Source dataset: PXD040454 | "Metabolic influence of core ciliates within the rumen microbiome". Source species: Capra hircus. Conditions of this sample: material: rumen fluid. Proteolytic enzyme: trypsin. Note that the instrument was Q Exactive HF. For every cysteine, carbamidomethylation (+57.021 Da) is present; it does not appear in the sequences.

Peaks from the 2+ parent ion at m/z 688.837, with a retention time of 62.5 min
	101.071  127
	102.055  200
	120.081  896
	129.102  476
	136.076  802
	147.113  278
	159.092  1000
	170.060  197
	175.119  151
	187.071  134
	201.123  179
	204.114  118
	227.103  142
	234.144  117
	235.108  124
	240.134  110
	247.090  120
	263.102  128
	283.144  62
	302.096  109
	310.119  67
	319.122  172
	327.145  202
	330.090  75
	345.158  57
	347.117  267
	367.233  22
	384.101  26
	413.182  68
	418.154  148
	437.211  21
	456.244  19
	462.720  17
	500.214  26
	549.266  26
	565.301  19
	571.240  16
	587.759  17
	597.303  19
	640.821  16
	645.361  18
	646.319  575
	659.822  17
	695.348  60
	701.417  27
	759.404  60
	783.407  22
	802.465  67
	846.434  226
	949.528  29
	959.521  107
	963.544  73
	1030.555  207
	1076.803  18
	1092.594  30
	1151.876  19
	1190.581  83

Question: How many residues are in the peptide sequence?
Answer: Peptide length = 11 residues.

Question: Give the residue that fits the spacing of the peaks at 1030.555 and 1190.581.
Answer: With a residue mass of 160.031, cysteine (C) with carbamidomethylation matches the gap of 160.026.

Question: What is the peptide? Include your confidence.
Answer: WCAISLPEWSK (99%)

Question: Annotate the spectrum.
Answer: y1 at 147.113; y2 at 234.144; y4 at 549.266; y5 at 646.319; y6 at 759.404; y7 at 846.434; y8 at 959.521; y9 at 1030.555; y10 at 1190.581; b2 at 347.117; b3 at 418.154; y1-H2O at 129.102; a2 at 319.122; int(CAI) at 345.158; int(PEW) at 413.182; int(PEWS) at 500.214; immonium E at 102.055; immonium W at 159.092

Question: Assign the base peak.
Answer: m/z: 159.092 | Ion: immonium W | Description: the immonium ion of tryptophan

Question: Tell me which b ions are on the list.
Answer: b2 and b3.

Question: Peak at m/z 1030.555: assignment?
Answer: m/z 1030.555 represents y9, namely the last 9 residues (AISLPEWSK), charge 1+.

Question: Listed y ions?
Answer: y1, y2, y4, y5, y6, y7, y8, y9 and y10.